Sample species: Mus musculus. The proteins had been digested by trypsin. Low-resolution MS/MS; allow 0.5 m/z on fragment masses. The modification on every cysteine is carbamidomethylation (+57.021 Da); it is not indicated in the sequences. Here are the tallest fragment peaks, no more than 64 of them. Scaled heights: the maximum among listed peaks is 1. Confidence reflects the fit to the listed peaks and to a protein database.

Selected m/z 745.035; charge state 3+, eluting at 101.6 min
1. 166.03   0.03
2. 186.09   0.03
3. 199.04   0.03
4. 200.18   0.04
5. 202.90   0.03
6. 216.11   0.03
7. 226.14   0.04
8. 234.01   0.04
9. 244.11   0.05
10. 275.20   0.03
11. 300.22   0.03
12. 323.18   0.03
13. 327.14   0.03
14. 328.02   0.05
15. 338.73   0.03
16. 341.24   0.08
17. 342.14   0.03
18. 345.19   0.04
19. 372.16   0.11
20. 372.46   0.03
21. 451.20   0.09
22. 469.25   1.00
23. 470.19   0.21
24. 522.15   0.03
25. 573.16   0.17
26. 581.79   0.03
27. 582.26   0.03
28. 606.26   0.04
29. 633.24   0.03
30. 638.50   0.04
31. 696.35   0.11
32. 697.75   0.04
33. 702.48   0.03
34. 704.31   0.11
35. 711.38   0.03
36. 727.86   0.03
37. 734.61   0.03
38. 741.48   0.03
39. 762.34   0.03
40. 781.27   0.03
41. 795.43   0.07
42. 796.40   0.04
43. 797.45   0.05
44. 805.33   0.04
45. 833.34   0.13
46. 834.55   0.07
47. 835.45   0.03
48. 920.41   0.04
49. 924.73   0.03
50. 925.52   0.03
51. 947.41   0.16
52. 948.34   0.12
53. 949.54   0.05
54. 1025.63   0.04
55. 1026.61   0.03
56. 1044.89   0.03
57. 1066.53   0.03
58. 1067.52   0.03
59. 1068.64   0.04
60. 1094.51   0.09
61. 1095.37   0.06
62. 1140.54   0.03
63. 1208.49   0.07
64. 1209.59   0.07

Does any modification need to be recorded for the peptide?
No modifications to list.

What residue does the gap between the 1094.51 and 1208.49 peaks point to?
The gap is 113.98, which matches asparagine (N), residue mass 114.04.

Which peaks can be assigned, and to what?
* 275.20 = y3
* 372.16 = y4
* 469.25 = y5
* 582.26 = y6
* 696.35 = y7
* 795.43 = y8
* 1025.63 = y10
* 244.11 = b2
* 345.19 = b3
* 573.16 = b5
* 704.31 = b6
* 833.34 = b7
* 947.41 = b8
* 1094.51 = b9
* 1208.49 = b10
* 451.20 = y5-H2O
* 226.14 = b2-H2O
* 327.14 = b3-H2O
* 216.11 = a2
* 470.19 = y5 M+1
* 796.40 = y8 M+1
* 948.34 = b8 M+1
* 1095.37 = b9 M+1

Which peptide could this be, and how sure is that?
SRTLDMENFNTEVNIPPGAK
Posterior probability: 99%
Could also be: none

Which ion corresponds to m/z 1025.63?
m/z 1025.63 is due to y10, that is, the last 10 residues (TEVNIPPGAK), charge 1+.

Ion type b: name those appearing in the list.
b2, b3, b5, b6, b7, b8, b9 and b10.